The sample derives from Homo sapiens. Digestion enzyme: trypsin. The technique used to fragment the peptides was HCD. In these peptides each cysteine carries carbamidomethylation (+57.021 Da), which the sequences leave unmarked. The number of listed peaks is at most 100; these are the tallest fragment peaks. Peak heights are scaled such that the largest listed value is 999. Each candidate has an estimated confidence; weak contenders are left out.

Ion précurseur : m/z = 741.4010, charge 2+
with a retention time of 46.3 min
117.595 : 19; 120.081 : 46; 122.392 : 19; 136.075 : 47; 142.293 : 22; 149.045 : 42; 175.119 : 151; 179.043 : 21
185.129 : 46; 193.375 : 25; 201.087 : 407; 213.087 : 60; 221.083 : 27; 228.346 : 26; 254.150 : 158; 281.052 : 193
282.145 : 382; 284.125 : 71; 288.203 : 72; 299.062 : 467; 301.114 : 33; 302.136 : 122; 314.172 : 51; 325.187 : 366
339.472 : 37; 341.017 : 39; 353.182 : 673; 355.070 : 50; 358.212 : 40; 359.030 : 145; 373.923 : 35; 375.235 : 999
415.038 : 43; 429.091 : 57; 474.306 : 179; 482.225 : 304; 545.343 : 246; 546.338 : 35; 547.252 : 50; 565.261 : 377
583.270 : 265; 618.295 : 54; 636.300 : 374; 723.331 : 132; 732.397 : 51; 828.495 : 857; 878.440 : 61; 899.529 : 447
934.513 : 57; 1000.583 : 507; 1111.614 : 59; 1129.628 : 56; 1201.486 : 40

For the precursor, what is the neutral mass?
The calculation (m/z − 1.00728) × 2 returns 1480.787 Da.

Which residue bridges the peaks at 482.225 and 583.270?
Gap of 101.045 observed, consistent with residue mass 101.048 for threonine (T).

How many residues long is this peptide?
Number of residues: 15.

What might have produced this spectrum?
1) [Gln->pyro-Glu]-QGLAETASPVAVSLR, probability 99%

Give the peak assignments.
{"175.119": "y1", "185.129": "internal-LA", "201.087": "internal-AE", "254.150": "a3", "282.145": "b3", "284.125": "internal-AET-H2O", "288.203": "y2", "302.136": "internal-AET", "314.172": "internal-LAE", "325.187": "a4", "353.182": "b4", "358.212": "y3-NH3", "375.235": "y3", "474.306": "y4", "482.225": "b5", "545.343": "y5", "565.261": "b6-H2O", "583.270": "b6", "636.300": "b7-H2O", "723.331": "b8-H2O", "732.397": "prec-H2O++", "828.495": "y8", "899.529": "y9", "1000.583": "y10", "1111.614": "y11-H2O", "1129.628": "y11"}

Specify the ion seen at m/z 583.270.
The peak at m/z 583.270 is b6: the first 6 residues (QGLAET), charge 1+.